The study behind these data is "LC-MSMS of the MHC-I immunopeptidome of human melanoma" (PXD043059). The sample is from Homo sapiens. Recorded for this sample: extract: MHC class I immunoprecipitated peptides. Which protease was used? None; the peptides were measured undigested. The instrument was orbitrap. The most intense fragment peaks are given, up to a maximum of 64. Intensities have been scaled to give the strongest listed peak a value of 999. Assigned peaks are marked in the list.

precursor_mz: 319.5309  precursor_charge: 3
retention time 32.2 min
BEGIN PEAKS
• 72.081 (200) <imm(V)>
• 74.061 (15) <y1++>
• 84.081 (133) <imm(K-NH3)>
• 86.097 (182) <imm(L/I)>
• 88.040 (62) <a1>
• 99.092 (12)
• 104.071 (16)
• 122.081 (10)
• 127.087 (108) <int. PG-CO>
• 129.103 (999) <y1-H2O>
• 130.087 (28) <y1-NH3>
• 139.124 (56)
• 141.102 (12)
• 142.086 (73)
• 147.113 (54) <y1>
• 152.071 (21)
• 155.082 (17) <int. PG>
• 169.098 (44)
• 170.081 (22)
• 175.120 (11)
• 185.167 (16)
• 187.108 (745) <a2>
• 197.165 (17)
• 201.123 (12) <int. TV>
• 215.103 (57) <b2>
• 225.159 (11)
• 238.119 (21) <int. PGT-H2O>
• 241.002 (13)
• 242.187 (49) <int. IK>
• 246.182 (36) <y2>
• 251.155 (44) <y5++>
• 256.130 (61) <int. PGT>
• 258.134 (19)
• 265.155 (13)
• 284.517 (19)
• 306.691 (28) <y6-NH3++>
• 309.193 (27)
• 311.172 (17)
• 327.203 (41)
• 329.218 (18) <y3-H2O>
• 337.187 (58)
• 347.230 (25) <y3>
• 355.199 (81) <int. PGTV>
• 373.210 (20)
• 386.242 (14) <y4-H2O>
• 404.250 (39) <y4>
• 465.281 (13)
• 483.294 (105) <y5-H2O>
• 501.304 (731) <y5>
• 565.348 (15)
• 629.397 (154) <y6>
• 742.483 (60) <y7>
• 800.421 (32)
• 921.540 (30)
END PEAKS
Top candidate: DVIKPGTVK, confident
PTMs: none
Molecular formula: C43H77N11O13
Theoretical neutral mass: 955.5702 Da
Share of listed intensity explained: 86%
Backbone bonds with an ion: 7 of 8
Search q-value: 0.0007
Protein match: DnaJ homolog subfamily B member 5 (DNAJB5, O75953)
Protein's organism: Homo sapiens